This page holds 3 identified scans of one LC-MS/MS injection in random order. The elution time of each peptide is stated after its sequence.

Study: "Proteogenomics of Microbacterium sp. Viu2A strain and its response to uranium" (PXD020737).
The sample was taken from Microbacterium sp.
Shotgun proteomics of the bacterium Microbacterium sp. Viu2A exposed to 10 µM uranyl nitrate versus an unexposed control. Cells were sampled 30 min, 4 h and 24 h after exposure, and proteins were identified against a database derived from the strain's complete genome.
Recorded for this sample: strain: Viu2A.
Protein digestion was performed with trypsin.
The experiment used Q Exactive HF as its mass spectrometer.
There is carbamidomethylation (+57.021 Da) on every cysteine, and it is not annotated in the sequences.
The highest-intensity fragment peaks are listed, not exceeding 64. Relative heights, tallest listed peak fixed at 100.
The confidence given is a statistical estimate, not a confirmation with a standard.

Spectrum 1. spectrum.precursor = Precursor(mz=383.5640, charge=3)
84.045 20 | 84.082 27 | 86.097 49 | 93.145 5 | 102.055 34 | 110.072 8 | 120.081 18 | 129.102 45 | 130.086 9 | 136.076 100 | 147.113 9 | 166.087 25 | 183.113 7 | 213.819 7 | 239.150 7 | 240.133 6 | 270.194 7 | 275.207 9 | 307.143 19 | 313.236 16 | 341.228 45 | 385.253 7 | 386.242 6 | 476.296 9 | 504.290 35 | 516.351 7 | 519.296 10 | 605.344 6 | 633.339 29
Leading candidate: RLAYEIQKK
ID confidence: confident, 99%
Ions assigned:
- y1, 147.113
- y2, 275.207
- y4, 516.351
- b2, 270.194
- b3, 341.228
- b4, 504.290
- b5, 633.339
- y1-H2O, 129.102
- y1-NH3, 130.086
- y3-H2O, 385.253
- y3-NH3, 386.242
- a3, 313.236
- a4, 476.296
- a5, 605.344
- immonium E-H2O, 84.045
- immonium K-NH3, 84.082
- immonium L/I, 86.097
- immonium E, 102.055
- immonium Y, 136.076
Eluted at 20.6 min

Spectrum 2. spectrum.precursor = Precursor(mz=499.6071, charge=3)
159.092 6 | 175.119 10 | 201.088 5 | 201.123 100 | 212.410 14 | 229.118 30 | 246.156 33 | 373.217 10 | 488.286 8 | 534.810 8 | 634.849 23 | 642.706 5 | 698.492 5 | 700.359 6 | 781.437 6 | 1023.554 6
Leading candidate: DLAELVRPDLEAR
ID confidence: confident, 99%
Ions assigned:
- y1, 175.119
- y2, 246.156
- y4, 488.286
- y6, 700.359
- y9++, 534.810
- y11++, 634.849
- b2, 229.118
- a2, 201.123
- internal AE, 201.088
Eluted at 83.3 min

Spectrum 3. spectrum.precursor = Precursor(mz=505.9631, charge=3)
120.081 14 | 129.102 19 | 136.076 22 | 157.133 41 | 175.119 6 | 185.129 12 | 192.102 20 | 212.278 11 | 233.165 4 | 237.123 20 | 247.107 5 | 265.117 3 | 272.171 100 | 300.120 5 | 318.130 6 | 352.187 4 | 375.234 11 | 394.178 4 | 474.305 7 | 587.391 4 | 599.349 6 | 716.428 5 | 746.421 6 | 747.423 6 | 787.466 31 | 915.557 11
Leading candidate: ALTTDVKAELVSIR
ID confidence: confident, 99%
Ions assigned:
- y1, 175.119
- y3, 375.234
- y4, 474.305
- y5, 587.391
- y6, 716.428
- y7, 787.466
- y8, 915.557
- b2, 185.129
- a2, 157.133
- internal TTD-H2O, 300.120
- internal TTD, 318.130
Eluted at 73.1 min